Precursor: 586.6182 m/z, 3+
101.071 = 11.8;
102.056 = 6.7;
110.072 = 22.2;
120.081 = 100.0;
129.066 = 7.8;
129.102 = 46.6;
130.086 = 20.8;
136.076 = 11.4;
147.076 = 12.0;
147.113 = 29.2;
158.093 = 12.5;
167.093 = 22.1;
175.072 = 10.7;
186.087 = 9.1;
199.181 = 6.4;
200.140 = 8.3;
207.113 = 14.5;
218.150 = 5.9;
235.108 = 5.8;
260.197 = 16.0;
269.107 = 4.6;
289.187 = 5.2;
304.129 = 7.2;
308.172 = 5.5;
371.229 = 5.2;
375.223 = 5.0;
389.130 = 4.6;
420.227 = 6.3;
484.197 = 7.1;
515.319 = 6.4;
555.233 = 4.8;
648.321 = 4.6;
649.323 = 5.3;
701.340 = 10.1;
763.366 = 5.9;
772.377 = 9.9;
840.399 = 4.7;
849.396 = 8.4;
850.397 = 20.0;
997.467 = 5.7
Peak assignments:
- 147.11: y1 +K
- 218.15: y2 +A
- 289.19: y3 +A
- 420.23: y4 +M
- 701.34: y7 +GSH
- 772.38: y8 +A
- 186.09: b2 +NA
- 129.10: y1-H2O
- 130.09: y1-NH3
- 200.14: y2-H2O
- 840.40: b7-H2O
- 158.09: a2
- 101.07: immonium Q
- 110.07: immonium H
- 136.08: immonium Y
Top candidate: NAIH(cam)TYTQAGSHMAAK
Posterior probability: 0.30
Observed mass: 1756.833 Da

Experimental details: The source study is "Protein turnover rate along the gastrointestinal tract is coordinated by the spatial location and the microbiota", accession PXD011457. In terms of species, the sample is from Mus musculus. Sample details: fraction: SAX fraction pH 11. The peptides result from digestion with trypsin. Fragmentation method: HCD.